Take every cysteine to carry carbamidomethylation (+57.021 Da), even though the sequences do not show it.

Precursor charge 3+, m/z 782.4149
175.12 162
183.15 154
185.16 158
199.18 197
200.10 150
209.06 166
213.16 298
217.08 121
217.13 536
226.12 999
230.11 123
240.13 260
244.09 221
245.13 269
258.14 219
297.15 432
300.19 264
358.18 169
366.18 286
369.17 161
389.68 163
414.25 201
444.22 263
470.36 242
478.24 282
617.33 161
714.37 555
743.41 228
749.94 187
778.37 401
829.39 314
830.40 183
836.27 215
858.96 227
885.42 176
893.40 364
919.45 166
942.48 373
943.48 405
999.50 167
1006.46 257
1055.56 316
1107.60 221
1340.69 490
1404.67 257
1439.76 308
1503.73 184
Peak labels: y1 175.12, y4 478.24, y6 778.37, y6++ 389.68, y7 893.40, y8 1006.46, y12 1404.67, b2 245.13, b4 444.22, b7 743.41, y4-CH4SO 414.25, y6-CH4SO 714.37, y8-CH4SO 942.48, y9-CH4SO 1055.56, y12-CH4SO 1340.69, y13-CH4SO 1439.76, a2 217.13, ASV-H2O internal 240.13, ASV internal 258.14, PQA internal 297.15, SVL internal 300.19, LDH internal 366.18, y8-CH4SO 13C 943.48
Top candidate: FPQASVLVVGDLILDHYVM[Oxidation]GR 90%
Modifications: oxidation on M19 | Chemical formula: C107H169N27O30S | Mass error: -0.9 ppm | Backbone bonds with an ion: 9 of 20 | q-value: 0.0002 | Protein: D-beta-D-heptose 7-phosphate kinase, domain I of bifunctional protein HldE (rfaEa, A0A0K2GFG7) | Species: Nitrospira moscoviensis | Order not shown by the fragments: F1-P2, Q3-A4, S5-L7, G10-I13, H16-Y17, V18-G20

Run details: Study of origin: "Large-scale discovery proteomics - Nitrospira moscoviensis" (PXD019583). The sample was sourced from Nitrospira moscoviensis. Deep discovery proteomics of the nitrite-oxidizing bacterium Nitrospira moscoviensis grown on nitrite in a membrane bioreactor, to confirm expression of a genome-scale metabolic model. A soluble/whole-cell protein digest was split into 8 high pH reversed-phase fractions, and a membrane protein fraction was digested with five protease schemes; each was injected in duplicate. The sample was digested using trypsin. Measurements were performed with Q Exactive as the instrument.